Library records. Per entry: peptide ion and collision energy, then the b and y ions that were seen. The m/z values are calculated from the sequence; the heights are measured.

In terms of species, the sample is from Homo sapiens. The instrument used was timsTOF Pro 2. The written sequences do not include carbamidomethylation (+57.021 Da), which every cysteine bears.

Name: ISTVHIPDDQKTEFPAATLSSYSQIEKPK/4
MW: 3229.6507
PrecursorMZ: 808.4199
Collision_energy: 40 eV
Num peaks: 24
244.166 79 y(2)
302.171 71 b(3)
371.727 5 y(6)²⁺
496.774 100 y(8)²⁺
501.303 79 y(4)
538.298 66 b(5)
540.290 71 y(9)²⁺
583.806 83 y(10)²⁺
614.387 43 y(5)
640.348 43 y(11)²⁺
651.382 40 b(6)
742.446 71 y(6)
806.404 70 b(14)²⁺
829.478 67 y(7)
883.970 65 y(16)²⁺
925.968 84 b(17)²⁺
976.492 61 b(18)²⁺
978.489 48 b(9)
992.541 57 y(8)
999.015 63 y(18)²⁺
1079.573 12 y(9)
1106.548 50 b(10)
1166.605 44 y(10)
1309.143 87 b(24)²⁺

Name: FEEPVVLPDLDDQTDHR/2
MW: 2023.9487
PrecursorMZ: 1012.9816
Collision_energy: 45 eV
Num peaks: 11
406.161 28 b(3)
503.214 93 b(4)
602.282 61 b(5)
701.350 69 b(6)
771.338 26 y(6)
814.435 100 b(7)
886.365 65 y(7)
911.487 60 b(8)
1114.476 54 y(9)
1211.529 55 y(10)
1324.613 36 y(11)

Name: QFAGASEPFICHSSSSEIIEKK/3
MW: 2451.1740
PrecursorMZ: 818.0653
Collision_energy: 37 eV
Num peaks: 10
276.134 73 b(2)
347.171 100 b(3)
404.193 31 b(4)
475.230 90 b(5)
562.262 36 b(6)
945.967 58 y(16)²⁺
968.431 86 b(18)²⁺
989.483 66 y(17)²⁺
1053.512 48 y(19)²⁺
1089.031 95 y(20)²⁺